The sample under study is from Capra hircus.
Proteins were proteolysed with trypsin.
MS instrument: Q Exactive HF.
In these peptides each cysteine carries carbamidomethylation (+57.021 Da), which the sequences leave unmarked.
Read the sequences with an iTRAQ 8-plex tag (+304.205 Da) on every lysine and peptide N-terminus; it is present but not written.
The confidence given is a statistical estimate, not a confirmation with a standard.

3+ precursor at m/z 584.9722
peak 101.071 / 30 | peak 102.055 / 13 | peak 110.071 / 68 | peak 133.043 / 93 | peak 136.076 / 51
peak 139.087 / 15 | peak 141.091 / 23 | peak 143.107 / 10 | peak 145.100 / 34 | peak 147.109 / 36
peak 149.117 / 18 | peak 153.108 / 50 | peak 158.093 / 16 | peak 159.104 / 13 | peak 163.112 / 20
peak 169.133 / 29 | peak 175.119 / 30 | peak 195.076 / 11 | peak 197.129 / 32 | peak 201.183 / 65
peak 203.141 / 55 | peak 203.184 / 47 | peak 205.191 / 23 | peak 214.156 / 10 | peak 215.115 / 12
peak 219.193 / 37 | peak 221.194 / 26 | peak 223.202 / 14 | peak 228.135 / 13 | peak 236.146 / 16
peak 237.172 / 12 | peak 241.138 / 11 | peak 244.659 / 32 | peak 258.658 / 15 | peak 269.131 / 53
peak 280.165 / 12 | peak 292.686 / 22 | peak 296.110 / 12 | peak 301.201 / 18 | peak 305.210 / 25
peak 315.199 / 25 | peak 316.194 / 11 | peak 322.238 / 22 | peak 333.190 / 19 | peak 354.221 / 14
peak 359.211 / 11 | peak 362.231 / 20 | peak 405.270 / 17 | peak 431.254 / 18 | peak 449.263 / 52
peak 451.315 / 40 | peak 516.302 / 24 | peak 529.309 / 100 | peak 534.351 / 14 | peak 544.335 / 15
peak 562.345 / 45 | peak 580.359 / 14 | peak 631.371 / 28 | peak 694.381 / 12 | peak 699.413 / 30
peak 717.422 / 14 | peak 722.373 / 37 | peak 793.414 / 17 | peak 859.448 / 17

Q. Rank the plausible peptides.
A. GSLCATCGLPVTGR
Assignment confidence: 0.99

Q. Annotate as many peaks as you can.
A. y1 +R = 175.119; y3 +TG = 333.190; y5 +PV = 529.309; y7 +GL = 699.413; y8 +C = 859.448; b1 +G = 362.231; b2 +S = 449.263; b3 +L = 562.345; b4 +C = 722.373; b5 +A = 793.414; y1-NH3 = 158.093; y2-NH3 = 215.115; b2-H2O = 431.254; b3-H2O = 544.335; a3 = 534.351; a4 = 694.381; immonium C(cam) = 133.043; intact tag = 305.210

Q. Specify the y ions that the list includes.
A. y1, y3, y5, y7 and y8.

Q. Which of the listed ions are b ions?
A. b1, b2, b3, b4 and b5.

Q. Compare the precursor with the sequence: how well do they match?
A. The m/z should be 584.9728 in theory, so the error is -1.0 ppm.

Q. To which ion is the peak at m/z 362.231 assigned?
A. Peak m/z 362.231 -> b1: the first residue (G), charge 1+.